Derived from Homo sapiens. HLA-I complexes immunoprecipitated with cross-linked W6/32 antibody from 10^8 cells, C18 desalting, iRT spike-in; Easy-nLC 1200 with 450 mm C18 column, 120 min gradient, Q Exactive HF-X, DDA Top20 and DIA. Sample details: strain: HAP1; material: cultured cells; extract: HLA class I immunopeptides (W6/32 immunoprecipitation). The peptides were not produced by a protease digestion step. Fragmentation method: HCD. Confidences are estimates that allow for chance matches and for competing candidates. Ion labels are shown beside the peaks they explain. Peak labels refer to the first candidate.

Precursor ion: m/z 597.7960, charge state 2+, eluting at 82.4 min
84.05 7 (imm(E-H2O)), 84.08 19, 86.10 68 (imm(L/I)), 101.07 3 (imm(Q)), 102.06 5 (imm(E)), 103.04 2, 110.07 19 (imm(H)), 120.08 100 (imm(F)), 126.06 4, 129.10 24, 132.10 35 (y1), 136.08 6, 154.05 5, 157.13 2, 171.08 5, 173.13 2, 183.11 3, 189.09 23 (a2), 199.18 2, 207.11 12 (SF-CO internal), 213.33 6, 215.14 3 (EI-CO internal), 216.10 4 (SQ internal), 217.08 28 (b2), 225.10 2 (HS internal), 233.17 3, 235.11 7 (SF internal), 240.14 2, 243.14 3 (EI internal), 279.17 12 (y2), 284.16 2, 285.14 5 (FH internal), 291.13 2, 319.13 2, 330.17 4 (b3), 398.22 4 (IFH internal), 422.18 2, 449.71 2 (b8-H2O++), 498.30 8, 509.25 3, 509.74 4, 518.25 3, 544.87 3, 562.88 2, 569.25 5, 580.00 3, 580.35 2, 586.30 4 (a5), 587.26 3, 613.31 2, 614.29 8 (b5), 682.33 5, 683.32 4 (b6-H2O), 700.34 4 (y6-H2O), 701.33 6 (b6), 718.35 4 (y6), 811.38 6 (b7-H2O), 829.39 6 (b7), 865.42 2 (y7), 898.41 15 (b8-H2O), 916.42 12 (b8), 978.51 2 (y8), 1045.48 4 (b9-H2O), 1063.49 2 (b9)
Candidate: SEIFHSQSFL
Confidence: confident
Elemental formula: C55H79N13O17
Theoretical neutral mass: 1193.5717 Da
Error: +4.8 ppm
Backbone bonds with an ion: 8 of 9
From protein: Septin-10 (SEPTIN10, Q9P0V9)
Neutral mass: 1193.577 Da